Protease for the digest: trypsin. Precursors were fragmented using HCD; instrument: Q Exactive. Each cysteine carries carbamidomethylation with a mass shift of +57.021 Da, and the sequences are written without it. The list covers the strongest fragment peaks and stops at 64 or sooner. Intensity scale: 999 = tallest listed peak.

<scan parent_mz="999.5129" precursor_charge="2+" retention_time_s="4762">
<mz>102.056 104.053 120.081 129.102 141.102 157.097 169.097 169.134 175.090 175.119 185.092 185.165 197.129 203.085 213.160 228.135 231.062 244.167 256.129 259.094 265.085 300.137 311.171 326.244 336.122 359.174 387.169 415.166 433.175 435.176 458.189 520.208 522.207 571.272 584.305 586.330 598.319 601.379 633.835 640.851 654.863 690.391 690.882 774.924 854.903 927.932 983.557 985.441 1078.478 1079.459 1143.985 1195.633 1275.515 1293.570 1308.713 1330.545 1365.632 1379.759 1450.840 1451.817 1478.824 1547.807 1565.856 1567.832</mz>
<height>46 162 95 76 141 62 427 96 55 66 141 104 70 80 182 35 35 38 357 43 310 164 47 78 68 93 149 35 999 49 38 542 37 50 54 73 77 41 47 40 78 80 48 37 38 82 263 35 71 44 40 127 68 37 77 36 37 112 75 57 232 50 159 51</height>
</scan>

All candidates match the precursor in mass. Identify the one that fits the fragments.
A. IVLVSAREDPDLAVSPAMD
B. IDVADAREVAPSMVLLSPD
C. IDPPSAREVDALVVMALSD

Result: A, IVLVSAREDPDLAVSPAMD. How many b and y ions match? 14 for A, 1 for B and 0 for C.

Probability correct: 0.99
Peak assignments:
- y4, 433.175
- y5, 520.208
- PA internal, 169.097
- SPA internal, 256.129
- y2, 265.085
- b9, 983.557
- b14, 1478.824
- b2, 213.160
- PAM internal, 300.137
- imm(M), 104.053
- b15, 1565.856
- SPAM internal, 387.169
- SP internal, 185.092
- PA-CO internal, 141.102
- b11, 1195.633
- b13, 1379.759
- a2, 185.165
- AM internal, 203.085
- b3, 326.244
- b12²⁺, 654.863
- b11²⁺, 598.319
- b12, 1308.713
- y3, 336.122
- SP-CO internal, 157.097
- AM-CO internal, 175.090
- imm(E), 102.056
- b15-NH3²⁺, 774.924
- y4-H2O, 415.166